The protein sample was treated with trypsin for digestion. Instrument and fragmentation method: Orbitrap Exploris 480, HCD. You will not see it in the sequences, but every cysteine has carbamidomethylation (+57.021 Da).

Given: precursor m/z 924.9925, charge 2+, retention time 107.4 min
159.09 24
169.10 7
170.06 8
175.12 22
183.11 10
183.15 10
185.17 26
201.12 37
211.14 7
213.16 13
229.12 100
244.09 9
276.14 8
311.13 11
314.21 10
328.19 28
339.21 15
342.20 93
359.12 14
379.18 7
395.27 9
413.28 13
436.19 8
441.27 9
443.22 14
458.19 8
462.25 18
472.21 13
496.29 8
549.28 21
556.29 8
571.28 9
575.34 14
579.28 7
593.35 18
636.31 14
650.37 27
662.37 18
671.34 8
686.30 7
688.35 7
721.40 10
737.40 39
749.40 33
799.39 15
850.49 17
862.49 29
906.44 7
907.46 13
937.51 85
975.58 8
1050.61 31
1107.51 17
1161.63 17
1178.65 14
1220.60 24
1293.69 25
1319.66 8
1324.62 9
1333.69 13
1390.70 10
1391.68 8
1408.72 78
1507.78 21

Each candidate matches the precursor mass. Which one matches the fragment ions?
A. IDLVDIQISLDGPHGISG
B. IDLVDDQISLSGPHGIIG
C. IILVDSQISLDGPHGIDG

B, sequence IDLVDDQISLSGPHGIIG. Matched b and y ions: 7 for A, 17 for B and 0 for C.

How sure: 0.99
Peaks accounted for:
185.17: internal LV-28
201.12: a2
213.16: internal LV
229.12: b2
244.09: internal DQ
314.21: a3
328.19: internal DLV
342.20: b3
379.18: internal SGPH
413.28: a4
441.27: b4
443.22: internal DLVD
458.19: internal VDDQ
472.21: internal DDQI
496.29: y5
556.29: b5
593.35: y6
650.37: y7
671.34: b6
737.40: y8
799.39: b7
850.49: y9
937.51: y10
1050.61: y11
1161.63: y12-17
1178.65: y12
1293.69: y13
1390.70: y14-18
1391.68: y14-17
1408.72: y14
1507.78: y15